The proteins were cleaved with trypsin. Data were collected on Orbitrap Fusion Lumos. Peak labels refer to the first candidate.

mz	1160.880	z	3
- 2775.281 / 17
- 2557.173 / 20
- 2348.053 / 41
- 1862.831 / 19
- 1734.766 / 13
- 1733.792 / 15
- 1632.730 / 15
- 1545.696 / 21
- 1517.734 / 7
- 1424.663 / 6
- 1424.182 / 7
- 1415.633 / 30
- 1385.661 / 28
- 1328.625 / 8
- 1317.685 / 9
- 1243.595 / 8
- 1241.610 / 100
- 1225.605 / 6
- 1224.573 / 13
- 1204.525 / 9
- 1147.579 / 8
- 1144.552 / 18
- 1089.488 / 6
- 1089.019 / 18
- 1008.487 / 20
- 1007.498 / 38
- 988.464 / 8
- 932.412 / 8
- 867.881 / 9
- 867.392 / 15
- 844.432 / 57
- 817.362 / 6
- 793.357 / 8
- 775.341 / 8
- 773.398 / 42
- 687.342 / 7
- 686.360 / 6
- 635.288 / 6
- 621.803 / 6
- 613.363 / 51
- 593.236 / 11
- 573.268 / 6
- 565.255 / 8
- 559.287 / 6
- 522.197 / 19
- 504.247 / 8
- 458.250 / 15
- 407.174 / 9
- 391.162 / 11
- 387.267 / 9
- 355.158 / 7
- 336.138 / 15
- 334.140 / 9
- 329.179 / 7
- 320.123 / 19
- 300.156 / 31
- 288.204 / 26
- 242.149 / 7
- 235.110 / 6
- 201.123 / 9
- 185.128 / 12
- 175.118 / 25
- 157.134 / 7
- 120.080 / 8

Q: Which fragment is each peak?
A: 175.118 -> y1 +R, 288.204 -> y2 +I, 387.267 -> y3 +V, 613.363 -> y5 +PE, 773.398 -> y6 +C(+57.02), 844.432 -> y7 +A, 1007.498 -> y8 +Y, 1144.552 -> y9 +H, 1241.610 -> y10 +P, 1328.625 -> y11 +S, 1385.661 -> y12 +G, 1545.696 -> y13 +C(+57.02), 1632.730 -> y14 +S, 1733.792 -> y15 +T, 867.392 -> y15++, 1862.831 -> y16 +E, 988.464 -> y17++ +L, 2348.053 -> y21, 2775.281 -> y25, 1517.734 -> y28++ +GMA, 185.128 -> b2 +IA, 300.156 -> b3 +D, 504.247 -> b5 +FG, 635.288 -> b6 +M, 793.357 -> b8 +AS, 1224.573 -> y10-NH3, 2557.173 -> y23-H2O, 775.341 -> b8-H2O, 157.134 -> a2, 201.123 -> internal-SL, 235.110 -> internal-YA, 242.149 -> internal-LQ, 320.123 -> internal-DFG, 334.140 -> internal-ADF, 336.138 -> internal-FGM, 391.162 -> internal-ADFG, 407.174 -> internal-FGMA, 120.080 -> immonium F

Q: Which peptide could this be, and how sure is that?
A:
1) IADFGMASLQVGDSLLETSC(+57.02)GSPHYAC(+57.02)PEVIR 0.99

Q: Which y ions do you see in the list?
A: y1, y2, y3, y5, y6, y7, y8, y9, y10, y11, y12, y13, y14, y15, y16, y17, y21, y25 and y28.

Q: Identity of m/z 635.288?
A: At m/z 635.288 the ion is b6, which denotes the first 6 residues (IADFGM), charge 1+.

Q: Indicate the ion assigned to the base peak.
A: The annotation at m/z 1241.610 is y10, which stands for the last 10 residues (PHYACPEVIR), charge 1+.